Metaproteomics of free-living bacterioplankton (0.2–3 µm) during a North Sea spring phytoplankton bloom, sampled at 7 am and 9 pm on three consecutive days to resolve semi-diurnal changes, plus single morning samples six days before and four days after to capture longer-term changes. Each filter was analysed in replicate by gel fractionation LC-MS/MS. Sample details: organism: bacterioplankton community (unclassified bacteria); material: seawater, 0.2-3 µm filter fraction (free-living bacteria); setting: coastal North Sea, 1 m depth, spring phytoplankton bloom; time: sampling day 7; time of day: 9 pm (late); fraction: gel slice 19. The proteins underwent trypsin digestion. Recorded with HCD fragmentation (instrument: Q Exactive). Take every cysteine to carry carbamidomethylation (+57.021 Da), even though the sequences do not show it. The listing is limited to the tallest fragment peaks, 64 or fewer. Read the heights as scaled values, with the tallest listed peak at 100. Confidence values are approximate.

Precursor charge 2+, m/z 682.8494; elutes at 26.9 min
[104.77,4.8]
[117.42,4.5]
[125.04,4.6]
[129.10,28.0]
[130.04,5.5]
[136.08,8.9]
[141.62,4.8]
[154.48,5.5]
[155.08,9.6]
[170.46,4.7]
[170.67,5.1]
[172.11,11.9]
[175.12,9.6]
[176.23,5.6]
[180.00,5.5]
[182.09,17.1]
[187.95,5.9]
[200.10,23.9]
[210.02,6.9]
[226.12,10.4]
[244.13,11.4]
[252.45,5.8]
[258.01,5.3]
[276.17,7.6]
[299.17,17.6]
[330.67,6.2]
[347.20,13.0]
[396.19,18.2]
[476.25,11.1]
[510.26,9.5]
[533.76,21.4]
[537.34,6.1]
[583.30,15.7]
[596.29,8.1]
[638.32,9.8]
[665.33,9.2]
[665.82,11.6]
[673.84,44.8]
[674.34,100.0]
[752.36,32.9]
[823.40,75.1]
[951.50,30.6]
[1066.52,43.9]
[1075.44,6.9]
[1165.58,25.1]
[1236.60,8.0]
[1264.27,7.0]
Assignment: QAVDKANQYATR
Posterior probability: 0.99
PTMs: none; Molecular formula: C57H93N19O20; Precursor error: -0.1 ppm; Matched intensity: 75%; Bonds covered: 10 of 11; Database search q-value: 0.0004
Annotation: y1 175.12; y2 276.17; y3 347.20; y4 510.26; y5 638.32; y6 752.36; y7 823.40; y8 951.50; y8++ 476.25; y9 1066.52; y9++ 533.76; y10 1165.58; y10++ 583.30; b2 200.10; b3 299.17; b2-H2O 182.09; b4-H2O 396.19; a2 172.11; parent-H2O++ 673.84; parent-NH3++ 674.34; internal DK 244.13; immonium Y 136.08